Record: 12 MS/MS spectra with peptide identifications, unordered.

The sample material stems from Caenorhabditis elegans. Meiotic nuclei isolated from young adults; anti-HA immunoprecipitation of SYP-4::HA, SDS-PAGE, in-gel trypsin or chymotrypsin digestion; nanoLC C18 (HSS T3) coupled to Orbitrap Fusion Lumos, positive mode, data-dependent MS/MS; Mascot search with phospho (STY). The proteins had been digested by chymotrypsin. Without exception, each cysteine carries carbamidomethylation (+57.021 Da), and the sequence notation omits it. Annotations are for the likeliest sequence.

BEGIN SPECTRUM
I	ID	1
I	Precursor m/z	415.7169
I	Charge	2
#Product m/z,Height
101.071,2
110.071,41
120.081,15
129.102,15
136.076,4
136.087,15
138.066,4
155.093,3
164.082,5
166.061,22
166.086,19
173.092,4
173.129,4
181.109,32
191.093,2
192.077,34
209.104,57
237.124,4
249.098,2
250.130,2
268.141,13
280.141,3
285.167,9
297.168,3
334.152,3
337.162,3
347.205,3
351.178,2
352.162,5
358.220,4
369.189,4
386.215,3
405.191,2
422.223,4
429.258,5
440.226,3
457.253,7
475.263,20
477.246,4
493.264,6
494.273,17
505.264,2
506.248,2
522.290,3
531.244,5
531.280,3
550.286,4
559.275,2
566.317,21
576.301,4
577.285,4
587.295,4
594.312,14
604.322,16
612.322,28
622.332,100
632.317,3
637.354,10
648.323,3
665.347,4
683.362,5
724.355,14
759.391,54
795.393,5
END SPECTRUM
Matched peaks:
166.086,y(1)
237.124,y(2)
494.273,y(4)
622.332,y(5)
759.391,y(6)
209.104,b(2)
337.162,b(3)
493.264,b(4)
594.312,b(5)
665.347,b(6)
477.246,y(4)-17
604.322,y(5)-18
191.093,b(2)-18
576.301,b(5)-18
577.285,b(5)-17
648.323,b(6)-17
181.109,a(2)
566.317,a(5)
637.354,a(6)
173.092,internal TA
285.167,internal QR
386.215,internal QRT
457.253,internal QRTA
101.071,imm. Q
110.071,imm. H
120.081,imm. F
Proposed sequence: AHQRTAF - 99%

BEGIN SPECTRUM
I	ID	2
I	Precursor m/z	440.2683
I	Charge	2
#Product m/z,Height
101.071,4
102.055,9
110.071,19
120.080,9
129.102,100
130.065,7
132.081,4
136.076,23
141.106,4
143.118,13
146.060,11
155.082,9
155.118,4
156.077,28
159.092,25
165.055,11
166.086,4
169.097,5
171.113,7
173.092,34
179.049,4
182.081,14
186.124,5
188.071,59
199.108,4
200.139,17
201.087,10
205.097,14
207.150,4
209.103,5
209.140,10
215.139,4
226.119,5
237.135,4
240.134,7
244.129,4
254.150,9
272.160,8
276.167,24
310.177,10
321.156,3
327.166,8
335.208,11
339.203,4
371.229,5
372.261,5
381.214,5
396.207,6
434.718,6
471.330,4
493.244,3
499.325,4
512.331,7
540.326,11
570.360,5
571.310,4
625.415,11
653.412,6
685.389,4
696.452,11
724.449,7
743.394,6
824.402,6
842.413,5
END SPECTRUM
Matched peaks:
182.081,y(1)
310.177,y(2)
381.214,y(3)
186.124,b(2)
499.325,b(5)
570.360,b(6)
169.097,b(2)-17
471.330,a(5)
136.076,imm. Y
Proposed sequence: KGTIVAKY - 90%

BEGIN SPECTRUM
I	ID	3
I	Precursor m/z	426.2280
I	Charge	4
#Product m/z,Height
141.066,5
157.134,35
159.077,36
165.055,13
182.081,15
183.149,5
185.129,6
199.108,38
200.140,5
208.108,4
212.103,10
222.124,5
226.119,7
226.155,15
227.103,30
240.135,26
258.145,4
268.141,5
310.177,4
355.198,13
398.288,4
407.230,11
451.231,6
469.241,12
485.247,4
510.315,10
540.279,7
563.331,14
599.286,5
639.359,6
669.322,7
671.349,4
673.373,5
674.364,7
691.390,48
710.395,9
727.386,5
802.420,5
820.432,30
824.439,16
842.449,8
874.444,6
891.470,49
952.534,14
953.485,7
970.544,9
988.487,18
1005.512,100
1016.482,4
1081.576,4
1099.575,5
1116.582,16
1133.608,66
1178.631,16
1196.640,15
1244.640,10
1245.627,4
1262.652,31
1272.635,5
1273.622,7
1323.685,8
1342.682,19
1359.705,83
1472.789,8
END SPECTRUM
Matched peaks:
182.081,y(1)
310.177,y(2)
407.230,y(3)
563.331,y(4)
691.390,y(5)
820.432,y(6)
891.470,y(7)
1005.512,y(8)
1133.608,y(9)
1262.652,y(10)
1359.705,y(11)
1472.789,y(12)
159.077,b(2)
674.364,y(5)-17
802.420,y(6)-18
874.444,y(7)-17
988.487,y(8)-17
1116.582,y(9)-17
1244.640,y(10)-18
1245.627,y(10)-17
1342.682,y(11)-17
671.349,y(11)-18^2
141.066,b(2)-18
212.103,b(3)-18
157.134,internal AL-28
185.129,internal AL
199.108,internal PE-28
226.155,internal PK
227.103,internal PE
240.135,internal EK-18
258.145,internal EK
355.198,internal PEK
469.241,internal PEKN
485.247,internal AEQR
510.315,internal QRPK
540.279,internal PEKNA
669.322,internal PEKNAE
Proposed sequence: ASALPEKNAEQRPKY - 99%

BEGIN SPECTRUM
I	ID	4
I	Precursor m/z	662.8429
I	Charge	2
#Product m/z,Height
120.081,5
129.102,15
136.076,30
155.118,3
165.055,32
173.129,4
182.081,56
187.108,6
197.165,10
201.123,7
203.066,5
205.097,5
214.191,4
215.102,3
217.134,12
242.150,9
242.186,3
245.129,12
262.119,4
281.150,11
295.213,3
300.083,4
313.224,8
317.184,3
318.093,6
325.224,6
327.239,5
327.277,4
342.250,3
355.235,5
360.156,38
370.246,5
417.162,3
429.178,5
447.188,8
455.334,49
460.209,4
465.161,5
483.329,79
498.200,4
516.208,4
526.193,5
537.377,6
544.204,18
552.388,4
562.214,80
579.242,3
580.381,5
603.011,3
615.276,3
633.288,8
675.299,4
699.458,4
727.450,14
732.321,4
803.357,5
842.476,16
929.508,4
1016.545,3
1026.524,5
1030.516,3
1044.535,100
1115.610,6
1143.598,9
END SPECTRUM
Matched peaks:
182.081,y(1)
281.150,y(2)
242.186,b(2)
313.224,b(3)
370.246,b(4)
483.329,b(5)
580.381,b(6)
727.450,b(7)
842.476,b(8)
929.508,b(9)
1044.535,b(10)
1143.598,b(11)
295.213,b(3)-18
1026.524,b(10)-18
214.191,a(2)
342.250,a(4)
455.334,a(5)
552.388,a(6)
699.458,a(7)
1016.545,a(10)
1115.610,a(11)
187.108,internal DV-28
203.066,internal DS
215.102,internal DV
217.134,internal PF-28
242.150,internal IAG
245.129,internal PF
300.083,internal DSD-18
318.093,internal DSD
355.235,internal IAGL
360.156,internal PFD
417.162,internal DSDV
447.188,internal PFDS
465.161,internal FDSD
562.214,internal PFDSD
120.081,imm. F
136.076,imm. Y
Proposed sequence: KIAGLPFDSDVY - 99%

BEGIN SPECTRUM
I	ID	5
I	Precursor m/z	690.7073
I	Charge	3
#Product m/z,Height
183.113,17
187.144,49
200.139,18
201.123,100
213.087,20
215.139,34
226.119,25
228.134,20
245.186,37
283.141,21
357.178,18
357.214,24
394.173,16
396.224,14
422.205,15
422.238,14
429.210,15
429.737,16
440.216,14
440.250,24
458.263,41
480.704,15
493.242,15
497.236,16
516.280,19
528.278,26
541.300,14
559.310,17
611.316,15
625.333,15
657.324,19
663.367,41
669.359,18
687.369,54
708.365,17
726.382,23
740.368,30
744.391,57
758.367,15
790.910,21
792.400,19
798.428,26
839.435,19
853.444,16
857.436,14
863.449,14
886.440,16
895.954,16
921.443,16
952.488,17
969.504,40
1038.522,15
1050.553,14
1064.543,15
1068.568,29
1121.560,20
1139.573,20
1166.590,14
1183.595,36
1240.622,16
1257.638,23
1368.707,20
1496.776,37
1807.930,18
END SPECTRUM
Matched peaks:
245.186,y(2)
357.214,b(3)
458.263,b(4)
559.310,b(5)
687.369,b(6)
744.391,b(7)
969.504,b(9)
1068.568,b(10)
1183.595,b(11)
1240.622,b(12)
1368.707,b(13)
1496.776,b(14)
798.428,b(15)^2
440.250,b(4)-18
541.300,b(5)-18
669.359,b(6)-18
726.382,b(7)-18
1050.553,b(10)-18
740.368,b(14)-17^2
1807.930,b(17)-18
201.123,a(2)
187.144,internal TI-28
200.139,internal QV-28
215.139,internal TI
226.119,internal PQ
228.134,internal QV
283.141,internal QGP
357.178,internal QVE
429.210,internal DGKQ
440.216,internal PQVD
497.236,internal PQVDG
625.333,internal PQVDGK
Proposed sequence: DLKTTQGPQVDGKQVETIL - 99%

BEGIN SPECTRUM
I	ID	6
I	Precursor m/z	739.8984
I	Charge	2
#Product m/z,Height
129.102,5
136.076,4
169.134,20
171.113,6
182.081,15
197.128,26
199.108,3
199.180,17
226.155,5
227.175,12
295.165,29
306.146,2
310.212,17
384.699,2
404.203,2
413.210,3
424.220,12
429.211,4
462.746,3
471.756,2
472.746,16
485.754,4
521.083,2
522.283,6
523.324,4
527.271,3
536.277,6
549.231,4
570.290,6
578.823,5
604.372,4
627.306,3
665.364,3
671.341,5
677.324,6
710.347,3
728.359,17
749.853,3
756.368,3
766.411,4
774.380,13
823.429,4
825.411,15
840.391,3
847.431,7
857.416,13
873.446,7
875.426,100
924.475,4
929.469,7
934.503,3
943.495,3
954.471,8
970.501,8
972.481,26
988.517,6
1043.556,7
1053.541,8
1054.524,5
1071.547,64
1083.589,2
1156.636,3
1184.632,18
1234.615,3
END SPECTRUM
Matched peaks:
182.081,y(1)
295.165,y(2)
604.372,y(5)
199.108,b(2)
570.290,b(5)
671.341,b(6)
728.359,b(7)
875.426,b(8)
972.481,b(9)
1071.547,b(10)
536.277,b(10)^2
1184.632,b(11)
424.220,b(4)-17
710.347,b(7)-18
857.416,b(8)-18
429.211,b(8)-18^2
954.471,b(9)-18
1053.541,b(10)-18
1054.524,b(10)-17
527.271,b(10)-18^2
171.113,a(2)
847.431,a(8)
1043.556,a(10)
1156.636,a(11)
169.134,internal PV-28
197.128,internal PV
199.180,internal IL-28
226.155,internal PK
227.175,internal IL
306.146,internal TGF
310.212,internal PVI
627.306,internal PKNETG
136.076,imm. Y
Proposed sequence: TPKNETGFPVILY - 99%

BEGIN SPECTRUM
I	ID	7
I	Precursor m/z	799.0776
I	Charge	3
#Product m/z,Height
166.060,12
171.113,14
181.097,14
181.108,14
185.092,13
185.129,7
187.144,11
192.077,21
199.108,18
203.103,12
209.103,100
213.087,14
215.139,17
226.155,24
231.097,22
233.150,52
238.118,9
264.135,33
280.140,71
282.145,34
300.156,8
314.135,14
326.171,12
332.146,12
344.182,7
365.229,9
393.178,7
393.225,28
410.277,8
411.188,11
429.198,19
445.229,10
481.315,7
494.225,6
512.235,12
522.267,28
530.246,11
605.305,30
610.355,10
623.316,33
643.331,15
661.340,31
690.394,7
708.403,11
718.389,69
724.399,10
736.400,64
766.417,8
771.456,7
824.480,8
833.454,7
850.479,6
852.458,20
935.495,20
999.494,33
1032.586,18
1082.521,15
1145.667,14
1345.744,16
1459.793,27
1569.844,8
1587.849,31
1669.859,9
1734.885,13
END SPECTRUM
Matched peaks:
233.150,y(2)
661.340,y(6)
209.103,b(2)
280.140,b(3)
393.225,b(4)
522.267,b(5)
623.316,b(6)
736.400,b(7)
833.454,b(8)
1032.586,b(10)
1145.667,b(11)
1345.744,b(13)
1459.793,b(14)
1587.849,b(16)
1734.885,b(17)
215.139,y(2)-18
344.182,y(3)-18
445.229,y(4)-18
643.331,y(6)-18
605.305,b(6)-18
718.389,b(7)-18
1569.844,b(16)-18
181.108,a(2)
365.229,a(4)
708.403,a(7)
171.113,internal PT-28
181.097,internal PT-18
185.092,internal TT-18
185.129,internal AL
199.108,internal PT
203.103,internal TT
213.087,internal ET-18
226.155,internal PK
231.097,internal ET
282.145,internal PTT-18
300.156,internal PTT
314.135,internal TTE-18
332.146,internal TTE
410.277,internal LPKA
429.198,internal PTTE
481.315,internal PKAIA
530.246,internal PTTET
610.355,internal PKAIAE
Proposed sequence: AHALETLPKAIAENAGM[Oxidation]PTTETL - 99%

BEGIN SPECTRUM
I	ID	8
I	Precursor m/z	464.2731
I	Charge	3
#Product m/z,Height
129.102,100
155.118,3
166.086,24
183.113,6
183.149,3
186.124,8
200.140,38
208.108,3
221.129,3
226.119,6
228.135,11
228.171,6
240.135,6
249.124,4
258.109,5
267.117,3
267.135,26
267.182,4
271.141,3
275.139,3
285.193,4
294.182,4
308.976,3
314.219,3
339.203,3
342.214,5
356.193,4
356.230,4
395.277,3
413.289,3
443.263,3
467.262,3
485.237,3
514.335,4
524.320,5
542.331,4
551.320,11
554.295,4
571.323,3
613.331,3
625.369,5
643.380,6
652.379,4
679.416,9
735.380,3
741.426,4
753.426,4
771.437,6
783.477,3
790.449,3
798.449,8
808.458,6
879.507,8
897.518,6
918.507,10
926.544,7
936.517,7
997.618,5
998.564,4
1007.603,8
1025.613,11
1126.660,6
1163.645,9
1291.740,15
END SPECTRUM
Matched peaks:
166.086,y(1)
267.135,y(2)
551.320,y(5)
679.416,y(6)
808.458,y(7)
936.517,y(8)
1163.645,y(10)
1291.740,y(11)
228.171,b(2)
342.214,b(3)
897.518,b(8)
1025.613,b(9)
249.124,y(2)-18
790.449,y(7)-18
918.507,y(8)-18
879.507,b(8)-18
1007.603,b(9)-18
314.219,a(3)
997.618,a(9)
285.193,internal GKV
356.193,internal NIQ
356.230,internal KNI
413.289,internal KGKV
443.263,internal EKGK
485.237,internal NIQE
Proposed sequence: VKNIQEKGKVTF - 99%

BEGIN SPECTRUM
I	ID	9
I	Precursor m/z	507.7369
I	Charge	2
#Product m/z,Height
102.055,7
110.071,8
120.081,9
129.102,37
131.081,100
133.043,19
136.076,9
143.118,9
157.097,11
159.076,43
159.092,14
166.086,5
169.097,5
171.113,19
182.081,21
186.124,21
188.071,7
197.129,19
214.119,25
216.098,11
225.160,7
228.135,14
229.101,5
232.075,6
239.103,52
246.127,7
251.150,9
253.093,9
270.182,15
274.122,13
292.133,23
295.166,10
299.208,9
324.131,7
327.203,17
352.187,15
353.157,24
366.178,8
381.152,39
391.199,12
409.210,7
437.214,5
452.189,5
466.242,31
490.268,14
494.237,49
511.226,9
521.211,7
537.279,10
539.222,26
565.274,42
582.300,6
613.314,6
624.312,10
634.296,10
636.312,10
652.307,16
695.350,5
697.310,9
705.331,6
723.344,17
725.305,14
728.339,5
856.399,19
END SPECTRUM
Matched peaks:
292.133,y(2)
613.314,y(5)
728.339,y(6)
856.399,y(8)
159.076,b(2)
216.098,b(3)
539.222,b(6)
652.307,b(7)
723.344,b(8)
274.122,y(2)-18
521.211,b(6)-18
634.296,b(7)-18
705.331,b(8)-18
131.081,a(2)
511.226,a(6)
624.312,a(7)
695.350,a(8)
324.131,internal ADH
366.178,internal DHI
381.152,internal GADH
437.214,internal ADHI
110.071,imm. H
133.043,imm. C(cam)
Proposed sequence: SAGADHIACL - 99%

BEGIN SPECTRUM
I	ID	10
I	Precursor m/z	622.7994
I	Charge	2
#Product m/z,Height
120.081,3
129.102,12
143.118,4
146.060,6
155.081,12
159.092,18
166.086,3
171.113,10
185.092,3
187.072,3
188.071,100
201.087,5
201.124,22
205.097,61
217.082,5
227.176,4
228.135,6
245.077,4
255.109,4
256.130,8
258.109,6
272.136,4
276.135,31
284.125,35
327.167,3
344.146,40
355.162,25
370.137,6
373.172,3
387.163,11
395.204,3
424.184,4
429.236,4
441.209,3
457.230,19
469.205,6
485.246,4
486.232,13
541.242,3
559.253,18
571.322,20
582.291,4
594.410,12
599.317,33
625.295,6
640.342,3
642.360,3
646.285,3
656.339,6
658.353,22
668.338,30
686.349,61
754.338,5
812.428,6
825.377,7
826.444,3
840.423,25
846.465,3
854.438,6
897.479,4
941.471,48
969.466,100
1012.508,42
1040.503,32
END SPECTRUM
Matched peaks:
205.097,y(1)
276.135,y(2)
559.253,y(5)
646.285,y(6)
272.136,b(2)
387.163,b(3)
486.232,b(4)
599.317,b(5)
686.349,b(6)
840.423,b(8)
969.466,b(9)
1040.503,b(10)
541.242,y(5)-18
255.109,b(2)-17
370.137,b(3)-17
469.205,b(4)-17
582.291,b(5)-17
668.338,b(6)-18
571.322,a(5)
658.353,a(6)
812.428,a(8)
941.471,a(9)
1012.508,a(10)
155.081,internal PG
185.092,internal SP
187.072,internal GE
201.087,internal EA
201.124,internal LS
258.109,internal GEA
284.125,internal PGE
355.162,internal PGEA
159.092,imm. W
Proposed sequence: DRDVLSPGEAW - 99%

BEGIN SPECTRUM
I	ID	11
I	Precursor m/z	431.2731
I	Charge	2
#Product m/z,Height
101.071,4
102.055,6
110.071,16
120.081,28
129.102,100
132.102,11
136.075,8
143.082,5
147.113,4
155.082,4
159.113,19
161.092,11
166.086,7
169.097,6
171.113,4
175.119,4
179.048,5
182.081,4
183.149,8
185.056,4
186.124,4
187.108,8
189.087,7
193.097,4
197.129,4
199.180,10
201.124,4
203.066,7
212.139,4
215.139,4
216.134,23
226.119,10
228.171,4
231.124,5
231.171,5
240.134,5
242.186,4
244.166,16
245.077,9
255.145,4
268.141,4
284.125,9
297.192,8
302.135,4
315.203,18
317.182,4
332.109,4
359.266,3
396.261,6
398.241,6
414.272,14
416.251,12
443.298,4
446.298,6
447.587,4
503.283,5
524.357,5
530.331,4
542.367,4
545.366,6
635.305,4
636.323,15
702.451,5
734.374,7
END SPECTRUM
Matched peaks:
132.102,y(1)
231.171,y(2)
359.266,y(3)
446.298,y(4)
545.366,y(5)
189.087,b(2)
317.182,b(3)
416.251,b(4)
503.283,b(5)
215.139,y(4)-17^2
398.241,b(4)-18
161.092,a(2)
Proposed sequence: TSKVSKVL - 90%

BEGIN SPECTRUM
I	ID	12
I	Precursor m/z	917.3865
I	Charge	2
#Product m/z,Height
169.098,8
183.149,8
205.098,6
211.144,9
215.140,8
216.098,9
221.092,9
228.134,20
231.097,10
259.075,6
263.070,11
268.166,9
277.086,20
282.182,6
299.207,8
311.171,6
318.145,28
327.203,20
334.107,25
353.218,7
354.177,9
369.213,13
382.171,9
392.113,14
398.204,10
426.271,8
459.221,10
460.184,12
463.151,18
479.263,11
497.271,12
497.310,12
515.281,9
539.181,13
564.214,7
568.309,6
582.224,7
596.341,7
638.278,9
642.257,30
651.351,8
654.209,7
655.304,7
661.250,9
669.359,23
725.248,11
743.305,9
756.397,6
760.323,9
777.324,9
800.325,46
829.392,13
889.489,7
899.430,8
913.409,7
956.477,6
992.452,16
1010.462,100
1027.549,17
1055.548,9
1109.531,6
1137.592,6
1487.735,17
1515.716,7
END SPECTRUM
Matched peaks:
642.257,y(5)
743.305,y(6)
800.325,y(7)
913.409,y(8)
1010.462,y(9)
1109.531,y(10)
334.107,b(3)
463.151,b(4)
725.248,b(6)
992.452,y(9)-18
661.250,b(6)-64
268.166,internal PIG
369.213,internal PIGT
392.113,internal DM[Oxidation]E
497.310,internal PIGTK
539.181,internal DM[Oxidation]EF
Proposed sequence: ADM[Oxidation]EFDVPIGTKGDCY - 99%